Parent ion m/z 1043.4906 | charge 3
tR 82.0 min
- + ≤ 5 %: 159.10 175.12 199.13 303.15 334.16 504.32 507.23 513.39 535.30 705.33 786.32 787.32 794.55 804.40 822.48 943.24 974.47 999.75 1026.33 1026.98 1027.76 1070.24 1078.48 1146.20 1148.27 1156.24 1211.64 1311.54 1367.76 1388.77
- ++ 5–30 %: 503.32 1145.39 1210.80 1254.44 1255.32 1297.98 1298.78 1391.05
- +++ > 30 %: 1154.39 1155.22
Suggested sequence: GGSFWSSIPASPASRPSSFTFPGDSDSLQR - very likely
PTMs: none
Molecular formula: C138H202N38O46
Calculated mass: 3127.4635 Da
Matched intensity: 62%
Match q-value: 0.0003
Organism: Mus musculus
Observed mass: 3127.450 Da
Residues the ladder does not order: G1-F4, P9-A10, S11-F21, P22-D24, S25-D26, S27-L28
Assigned peaks:
* 159.10 = immonium W
* 175.12 = y1
* 303.15 = y2
* 503.32 = y4
* 504.32 = y4 13C
* 507.23 = a5
* 535.30 = b5
* 705.33 = y6
* 804.40 = b8-H2O
* 822.48 = b8
* 974.47 = y9
* 1070.24 = y20²⁺
* 1154.39 = y22²⁺
* 1210.80 = y23²⁺
* 1254.44 = y24²⁺
* 1297.98 = y25²⁺
* 1391.05 = y26²⁺

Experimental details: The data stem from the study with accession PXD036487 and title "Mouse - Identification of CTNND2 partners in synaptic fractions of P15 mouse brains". Origin (species): Mus musculus. Experimental condition: strain: Swiss; material: brain synaptic membrane fraction; time: postnatal day 15. Proteolytic enzyme: trypsin. The measurements used Orbitrap Fusion as the mass spectrometer and HCD for fragmentation. Fragment masses are of low resolution, good to about 0.5 m/z.